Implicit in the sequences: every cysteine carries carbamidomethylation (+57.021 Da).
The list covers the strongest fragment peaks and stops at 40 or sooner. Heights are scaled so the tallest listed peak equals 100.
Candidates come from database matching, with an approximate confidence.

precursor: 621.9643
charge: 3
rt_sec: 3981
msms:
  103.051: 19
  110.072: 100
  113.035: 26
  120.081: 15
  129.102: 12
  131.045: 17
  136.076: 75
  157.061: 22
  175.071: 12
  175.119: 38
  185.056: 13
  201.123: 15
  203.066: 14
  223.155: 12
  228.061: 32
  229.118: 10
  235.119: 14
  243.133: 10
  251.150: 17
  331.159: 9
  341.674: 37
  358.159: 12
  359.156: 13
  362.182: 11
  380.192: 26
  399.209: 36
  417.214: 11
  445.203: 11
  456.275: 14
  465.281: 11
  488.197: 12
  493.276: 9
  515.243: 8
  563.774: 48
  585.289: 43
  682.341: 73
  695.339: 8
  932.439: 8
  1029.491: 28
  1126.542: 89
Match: (+43.01)-SDLELHPPSYPWSHR, high
Calculated mass: 1862.8700 Da
Error: +0.6 ppm
From protein: Cytochrome c1, heme protein, mitochondrial (CYC1, P08574)
Protein's organism: Homo sapiens
Observed mass: 1862.871 Da
Residues the ladder does not order: D2-L3, L5-H6, S9-Y10, S13-H14
Peak labels: 110.072 Imm-H | 1126.542 y9 | 136.076 Imm-Y | 682.341 y5 | 563.774 y9++ | 585.289 y4 | 175.119 y1 | 341.674 y5++ | 399.209 y3 | 228.061 b2-H2O | 1029.491 y8 | 380.192 int ELH | 103.051 a1 | 131.045 b1 | 251.150 int LH | 201.123 int DL-CO | 235.119 int HP | 359.156 b3 | 358.159 int DLE | 488.197 b4 | 223.155 int LH-CO | 362.182 int ELH-H2O | 229.118 int DL | 243.133 int LE | 493.276 int LELH | 331.159 a3 | 515.243 y8++ | 932.439 b8

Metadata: Taxonomy: Homo sapiens. Fragmentation = HCD.